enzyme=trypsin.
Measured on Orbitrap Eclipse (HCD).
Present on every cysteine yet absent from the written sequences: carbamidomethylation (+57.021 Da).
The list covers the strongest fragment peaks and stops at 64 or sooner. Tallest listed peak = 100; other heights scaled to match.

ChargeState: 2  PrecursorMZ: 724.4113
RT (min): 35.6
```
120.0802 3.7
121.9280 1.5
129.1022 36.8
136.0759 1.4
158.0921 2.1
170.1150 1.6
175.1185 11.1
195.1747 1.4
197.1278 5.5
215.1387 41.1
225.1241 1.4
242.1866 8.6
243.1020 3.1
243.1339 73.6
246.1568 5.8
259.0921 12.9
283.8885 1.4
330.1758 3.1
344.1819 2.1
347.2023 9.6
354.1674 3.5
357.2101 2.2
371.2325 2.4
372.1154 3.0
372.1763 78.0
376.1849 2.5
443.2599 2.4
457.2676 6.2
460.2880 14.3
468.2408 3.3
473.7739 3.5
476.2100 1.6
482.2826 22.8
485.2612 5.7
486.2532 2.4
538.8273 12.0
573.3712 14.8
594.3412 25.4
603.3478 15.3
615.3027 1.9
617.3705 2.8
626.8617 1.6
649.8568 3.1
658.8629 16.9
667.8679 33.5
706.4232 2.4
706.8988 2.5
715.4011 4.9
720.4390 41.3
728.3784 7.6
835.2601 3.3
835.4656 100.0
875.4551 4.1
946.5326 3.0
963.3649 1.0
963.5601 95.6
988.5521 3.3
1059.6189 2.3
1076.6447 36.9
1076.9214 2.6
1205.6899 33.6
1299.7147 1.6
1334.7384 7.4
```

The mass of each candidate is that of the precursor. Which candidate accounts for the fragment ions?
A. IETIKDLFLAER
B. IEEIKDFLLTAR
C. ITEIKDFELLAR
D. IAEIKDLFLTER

Answer: B
Count of matched b and y ions: 8 for A, 20 for B, 7 for C and 3 for D.

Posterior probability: 99%
Peak identities: 120.0802: imm F | 158.0921: y1-NH3+ | 175.1185: y1+ | 215.1387: a2+ | 225.1241: b2-H2O+ | 242.1866: int IK | 243.1339: b2+ | 246.1568: y2+ | 259.0921: int EE | 330.1758: y3-NH3+ | 344.1819: a3+ | 347.2023: y3+ | 354.1674: b3-H2O+ | 357.2101: int IKD | 372.1763: b3+ | 376.1849: int DFL | 443.2599: y4-NH3+ | 457.2676: a4+ | 460.2880: y4+ | 473.7739: y8-NH3++ | 482.2826: y8++ | 485.2612: b4+ | 486.2532: b8-NH3++ | 538.8273: y9++ | 573.3712: y5+ | 594.3412: y10-H2O++ | 603.3478: y10++ | 658.8629: y11-H2O++ | 667.8679: y11++ | 715.4011: parent-H2O++ | 720.4390: y6+ | 728.3784: b6+ | 835.4656: y7+ | 875.4551: b7+ | 946.5326: y8-NH3+ | 963.5601: y8+ | 1059.6189: y9-NH3+ | 1076.6447: y9+ | 1205.6899: y10+ | 1334.7384: y11+